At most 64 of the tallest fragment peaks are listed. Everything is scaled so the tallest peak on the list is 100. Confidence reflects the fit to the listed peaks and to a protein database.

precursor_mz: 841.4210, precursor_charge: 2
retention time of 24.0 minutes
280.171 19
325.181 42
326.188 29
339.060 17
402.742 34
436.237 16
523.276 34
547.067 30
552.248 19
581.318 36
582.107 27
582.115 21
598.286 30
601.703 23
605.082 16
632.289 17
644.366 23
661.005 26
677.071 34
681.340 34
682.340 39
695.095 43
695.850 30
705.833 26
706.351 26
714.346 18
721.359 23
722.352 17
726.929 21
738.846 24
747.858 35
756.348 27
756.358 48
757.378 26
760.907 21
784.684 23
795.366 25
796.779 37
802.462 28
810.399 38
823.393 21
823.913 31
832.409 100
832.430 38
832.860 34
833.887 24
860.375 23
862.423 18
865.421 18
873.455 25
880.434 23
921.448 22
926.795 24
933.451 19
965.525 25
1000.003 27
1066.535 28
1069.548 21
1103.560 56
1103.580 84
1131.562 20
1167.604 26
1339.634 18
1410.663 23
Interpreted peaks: b(4)-H2O (325.181); y(4) (436.237); y(5) (523.276); b(7)-H2O (598.286); y(7) (681.340); y(15)++ (705.833); y(16)-NH3++ (747.858); y(16)++ (756.358); p-H2O++ (832.409); y(9)-H2O (862.423); y(9) (880.434); y(11) (1066.535); y(12) (1167.604); y(14) (1339.634); y(15) (1410.663)
Likeliest peptide: GITAN(deam)GTSVAQTGSTTSK, 0.98
Elemental formula: C67H116N20O30 | Monoisotopic mass: 1680.8166 Da | Precursor error: +6.4 ppm | Cleavages seen: 9 of 17 | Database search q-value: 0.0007 | Source protein: Zinc-ribbon domain-containing protein (NEF87_001693, A0ABY6HQ00) | Position in protein: 401-418

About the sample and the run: Organism of origin: Candidatus Lokiarchaeum ossiferum. Conditions of this sample: material: formaldehyde-crosslinked cell lysate; treatment: anti-Lokiactin antibody pull-down; extract: immunoprecipitation, on-bead digest. The protease here was trypsin. The experiment used timsTOF HT as its mass spectrometer.